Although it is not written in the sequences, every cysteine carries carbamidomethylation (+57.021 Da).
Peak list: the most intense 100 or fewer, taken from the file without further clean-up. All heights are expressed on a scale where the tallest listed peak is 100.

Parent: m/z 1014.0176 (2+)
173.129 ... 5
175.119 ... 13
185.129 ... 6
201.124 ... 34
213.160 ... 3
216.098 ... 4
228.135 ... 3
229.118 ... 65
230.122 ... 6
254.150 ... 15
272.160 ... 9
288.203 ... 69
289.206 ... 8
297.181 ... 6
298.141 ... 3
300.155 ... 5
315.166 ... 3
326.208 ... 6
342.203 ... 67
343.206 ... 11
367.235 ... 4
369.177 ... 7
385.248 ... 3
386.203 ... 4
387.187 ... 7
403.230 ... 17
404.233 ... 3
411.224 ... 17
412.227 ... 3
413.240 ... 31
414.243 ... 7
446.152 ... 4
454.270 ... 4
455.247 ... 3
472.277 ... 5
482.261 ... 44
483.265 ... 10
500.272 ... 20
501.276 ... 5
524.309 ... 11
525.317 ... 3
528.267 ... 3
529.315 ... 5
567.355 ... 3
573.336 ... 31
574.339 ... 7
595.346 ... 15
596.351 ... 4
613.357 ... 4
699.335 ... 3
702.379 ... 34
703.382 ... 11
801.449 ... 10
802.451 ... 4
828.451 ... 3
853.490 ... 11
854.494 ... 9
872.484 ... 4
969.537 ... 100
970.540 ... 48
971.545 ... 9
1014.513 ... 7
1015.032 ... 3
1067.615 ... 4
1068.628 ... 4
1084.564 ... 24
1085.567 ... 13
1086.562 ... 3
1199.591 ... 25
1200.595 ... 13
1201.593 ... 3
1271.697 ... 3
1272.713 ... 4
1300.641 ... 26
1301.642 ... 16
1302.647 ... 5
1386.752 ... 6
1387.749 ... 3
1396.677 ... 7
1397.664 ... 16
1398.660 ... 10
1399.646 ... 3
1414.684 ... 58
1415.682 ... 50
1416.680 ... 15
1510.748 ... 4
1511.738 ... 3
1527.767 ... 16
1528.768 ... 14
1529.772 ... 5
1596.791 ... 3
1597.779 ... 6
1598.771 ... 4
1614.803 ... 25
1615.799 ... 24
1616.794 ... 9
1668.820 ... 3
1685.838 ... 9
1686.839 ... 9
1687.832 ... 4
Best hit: DILASINTDDPAVEGIDIR
Probability: 99%
Modified residues: none | Elemental formula: C86H143N23O33 | Monoisotopic mass: 2026.0219 Da | Precursor mass error: -0.6 ppm | Explained intensity: 89% | Cleavages seen: 16 of 18 | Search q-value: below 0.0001 | From protein: Adenosine deaminase (add, Q7N4H5) | Species: Photorhabdus laumondii | Neutral mass: 2026.021 Da | Order not shown by the fragments: D1-I2, G15-I16
Peaks accounted for: [(175.119, "y1"), (185.129, "int LA"), (201.124, "a2"), (216.098, "int NT"), (228.135, "int IN"), (229.118, "b2"), (230.122, "b2+i"), (254.150, "int LAS-H2O"), (272.160, "int LAS"), (288.203, "y2"), (289.206, "y2+i"), (300.155, "int AVE"), (315.166, "int SIN"), (342.203, "b3"), (343.206, "b3+i"), (385.248, "a4"), (386.203, "y3-NH3"), (403.230, "y3"), (404.233, "y3+i"), (413.240, "b4"), (414.243, "b4+i"), (446.152, "int NTDD"), (472.277, "a5"), (482.261, "b5-H2O"), (483.265, "b5-H2O+i"), (500.272, "b5"), (501.276, "b5+i"), (573.336, "y5"), (574.339, "y5+i"), (595.346, "b6-H2O"), (596.351, "b6-H2O+i"), (613.357, "b6"), (699.335, "y13-NH3²⁺"), (702.379, "y6"), (703.382, "y6+i"), (801.449, "y7"), (802.451, "y7+i"), (828.451, "b8"), (872.484, "y8"), (969.537, "y9"), (970.540, "y9+i"), (971.545, "y9+2i"), (1084.564, "y10"), (1085.567, "y10+i"), (1086.562, "y10+2i"), (1199.591, "y11"), (1200.595, "y11+i"), (1201.593, "y11+2i"), (1300.641, "y12"), (1301.642, "y12+i"), (1302.647, "y12+2i"), (1396.677, "y13-H2O"), (1397.664, "y13-NH3"), (1398.660, "y13-NH3+i"), (1399.646, "y13-NH3+2i"), (1414.684, "y13"), (1415.682, "y13+i"), (1416.680, "y13+2i"), (1510.748, "y14-NH3"), (1511.738, "y14-NH3+i"), (1527.767, "y14"), (1528.768, "y14+i"), (1529.772, "y14+2i"), (1596.791, "y15-H2O"), (1597.779, "y15-NH3"), (1598.771, "y15-NH3+i"), (1614.803, "y15"), (1615.799, "y15+i"), (1616.794, "y15+2i"), (1668.820, "y16-NH3"), (1685.838, "y16"), (1686.839, "y16+i"), (1687.832, "y16+2i")]

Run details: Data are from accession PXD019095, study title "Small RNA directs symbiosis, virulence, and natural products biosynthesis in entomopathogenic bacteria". Derived from Photorhabdus laumondii. The peptides come from proteins digested with trypsin. The mass spectrometer was Q Exactive.